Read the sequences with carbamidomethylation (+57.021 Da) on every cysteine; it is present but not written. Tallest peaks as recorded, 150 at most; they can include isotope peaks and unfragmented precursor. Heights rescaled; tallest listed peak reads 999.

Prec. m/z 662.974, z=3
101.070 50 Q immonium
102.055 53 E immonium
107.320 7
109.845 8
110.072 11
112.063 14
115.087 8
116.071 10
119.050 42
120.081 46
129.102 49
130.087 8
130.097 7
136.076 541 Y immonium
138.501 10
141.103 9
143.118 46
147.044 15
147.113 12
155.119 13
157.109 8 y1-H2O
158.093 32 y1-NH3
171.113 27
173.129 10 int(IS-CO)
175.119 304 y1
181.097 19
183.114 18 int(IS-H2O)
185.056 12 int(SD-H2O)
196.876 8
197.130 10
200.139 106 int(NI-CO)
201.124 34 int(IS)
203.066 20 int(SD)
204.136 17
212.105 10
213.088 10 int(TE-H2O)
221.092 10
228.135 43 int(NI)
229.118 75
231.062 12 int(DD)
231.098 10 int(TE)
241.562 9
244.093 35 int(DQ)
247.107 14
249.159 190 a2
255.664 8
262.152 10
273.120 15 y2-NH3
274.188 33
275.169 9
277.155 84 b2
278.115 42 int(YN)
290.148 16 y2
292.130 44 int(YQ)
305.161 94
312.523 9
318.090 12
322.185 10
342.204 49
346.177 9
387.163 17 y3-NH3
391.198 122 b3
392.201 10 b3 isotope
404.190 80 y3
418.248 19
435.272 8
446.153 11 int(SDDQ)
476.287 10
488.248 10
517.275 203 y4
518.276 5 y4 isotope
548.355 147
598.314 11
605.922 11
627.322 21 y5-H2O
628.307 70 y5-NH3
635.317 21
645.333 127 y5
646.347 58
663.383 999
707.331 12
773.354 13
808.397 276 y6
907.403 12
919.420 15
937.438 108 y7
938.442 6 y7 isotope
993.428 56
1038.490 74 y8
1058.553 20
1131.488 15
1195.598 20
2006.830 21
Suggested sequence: LYNISDDQTEYQINDR
Reliability: very strong, 99%
Mods: none
Chemical formula: C84H127N23O33
Calculated mass: 1985.8967 Da
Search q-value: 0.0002
Residues the ladder does not order: L1-Y2, I4-Q8

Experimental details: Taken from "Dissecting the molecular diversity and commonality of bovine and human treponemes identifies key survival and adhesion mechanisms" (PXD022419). The sample: organism: Treponema pedis; material: cell pellet. Protein cleavage by trypsin. The spectra were recorded on Q Exactive.